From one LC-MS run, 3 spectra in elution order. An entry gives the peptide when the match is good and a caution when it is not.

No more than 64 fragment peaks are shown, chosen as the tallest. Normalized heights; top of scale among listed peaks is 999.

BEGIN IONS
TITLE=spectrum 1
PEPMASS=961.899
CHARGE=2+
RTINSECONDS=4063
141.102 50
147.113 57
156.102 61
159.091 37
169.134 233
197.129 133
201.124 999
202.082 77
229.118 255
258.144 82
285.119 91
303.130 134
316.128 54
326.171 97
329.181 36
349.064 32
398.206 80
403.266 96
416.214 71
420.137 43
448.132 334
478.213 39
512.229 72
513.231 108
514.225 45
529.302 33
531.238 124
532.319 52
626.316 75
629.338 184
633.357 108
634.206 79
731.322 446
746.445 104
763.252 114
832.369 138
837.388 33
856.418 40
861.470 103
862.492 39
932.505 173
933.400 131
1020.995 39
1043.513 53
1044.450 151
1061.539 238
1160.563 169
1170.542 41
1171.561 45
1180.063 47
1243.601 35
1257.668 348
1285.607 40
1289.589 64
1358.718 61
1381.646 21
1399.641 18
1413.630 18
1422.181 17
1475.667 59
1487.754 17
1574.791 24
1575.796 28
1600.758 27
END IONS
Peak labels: none made
Candidate sequences: unidentified
Measured neutral mass: 1921.783 Da
Part of the spectrum fits: DISNTLIMLADKHAKETEEESETPVEADLTEKQK/4 at m/z 961.48, with y1 147.113, b2 229.118, y3 403.266, b5 531.238, y5 633.357, y6 746.445, y7 861.470, y8 932.505, y11 1257.668, y12 1358.718, y13 1487.754, y14 1574.791

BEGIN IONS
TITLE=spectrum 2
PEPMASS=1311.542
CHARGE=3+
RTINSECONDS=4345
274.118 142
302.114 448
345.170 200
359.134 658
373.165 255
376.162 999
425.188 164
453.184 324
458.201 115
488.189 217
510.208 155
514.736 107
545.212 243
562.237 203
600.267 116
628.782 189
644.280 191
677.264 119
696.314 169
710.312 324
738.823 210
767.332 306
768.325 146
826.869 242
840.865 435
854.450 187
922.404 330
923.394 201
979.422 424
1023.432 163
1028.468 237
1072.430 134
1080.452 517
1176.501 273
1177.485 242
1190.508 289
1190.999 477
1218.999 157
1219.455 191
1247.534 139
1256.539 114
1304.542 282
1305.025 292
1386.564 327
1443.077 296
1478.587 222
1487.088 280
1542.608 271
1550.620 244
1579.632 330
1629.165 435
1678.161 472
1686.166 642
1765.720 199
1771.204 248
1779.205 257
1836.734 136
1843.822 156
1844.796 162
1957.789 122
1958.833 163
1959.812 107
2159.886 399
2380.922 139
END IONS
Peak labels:
| m/z | ion |
|---|---|
| 376.162 | y3 |
| 562.237 | y4 |
| 677.264 | y5 |
| 453.184 | b6 |
| 510.208 | b7 |
| 1028.468 | b12 |
| 514.736 | b12++ |
| 600.267 | b15++ |
| 1256.539 | b16 |
| 628.782 | b16++ |
| 710.312 | b17++ |
| 738.823 | b18++ |
| 767.332 | b19++ |
| 840.865 | b20++ |
| 1843.822 | b21 |
| 922.404 | b21++ |
| 979.422 | b22++ |
| 2159.886 | b24 |
| 1080.452 | b24++ |
| 1190.508 | b26++ |
| 1218.999 | b27++ |
| 1247.534 | b28++ |
| 1304.542 | b29++ |
| 1443.077 | b31++ |
| 1550.620 | b33++ |
| 1686.166 | b36++ |
| 1779.205 | b37++ |
| 359.134 | y3-NH3 |
| 545.212 | y4-NH3 |
| 1478.587 | y13-H2O |
| 1957.789 | y18-H2O |
| 425.188 | a6 |
| 274.118 | int. DW-CO |
| 302.114 | int. DW |
| 345.170 | int. WW-CO |
| 373.165 | int. WW |
| 458.201 | int. GVDW |
| 488.189 | int. DWW |
Candidate sequences:
1. SGGGGHGGSR[+14.0157]GFGGGGYGGFYNSDGYGGNYNSQGVDWWGN [99%]
Elemental formula: C171H222N52O58; Calculated monoisotopic mass: 3931.6021 Da; Measured neutral mass: 3931.604 Da

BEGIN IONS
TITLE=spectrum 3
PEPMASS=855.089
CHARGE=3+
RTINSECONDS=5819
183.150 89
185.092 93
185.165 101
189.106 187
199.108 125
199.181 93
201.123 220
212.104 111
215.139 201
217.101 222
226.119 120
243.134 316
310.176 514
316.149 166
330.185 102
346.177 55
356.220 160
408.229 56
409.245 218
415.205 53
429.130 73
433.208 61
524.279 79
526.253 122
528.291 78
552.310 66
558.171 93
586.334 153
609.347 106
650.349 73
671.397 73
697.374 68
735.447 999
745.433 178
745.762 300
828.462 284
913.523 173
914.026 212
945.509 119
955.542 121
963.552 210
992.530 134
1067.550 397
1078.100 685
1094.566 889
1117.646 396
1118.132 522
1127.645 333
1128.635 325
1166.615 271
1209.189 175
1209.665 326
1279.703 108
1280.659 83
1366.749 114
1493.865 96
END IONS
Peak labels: none made
Candidate sequences: no confident match
Measured neutral mass: 2562.245 Da

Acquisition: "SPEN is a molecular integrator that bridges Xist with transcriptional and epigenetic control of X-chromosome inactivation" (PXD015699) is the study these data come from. The biological source of the sample is Mus musculus. The study asks how the Xist-binding protein SPEN mediates gene silencing during X-chromosome loss of activity in mouse embryos and embryonic stem cells. Proteomics after GFP-trap pull-down from nuclear extracts was used to identify protein partners of SPEN's SPOC domain. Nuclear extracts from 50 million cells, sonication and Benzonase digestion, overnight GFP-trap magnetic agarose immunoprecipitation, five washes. Sample conditions: material: nuclear extract; extract: GFP-trap immunoprecipitate. Digested with trypsin. Spectra were recorded on Q Exactive HF-X using HCD fragmentation.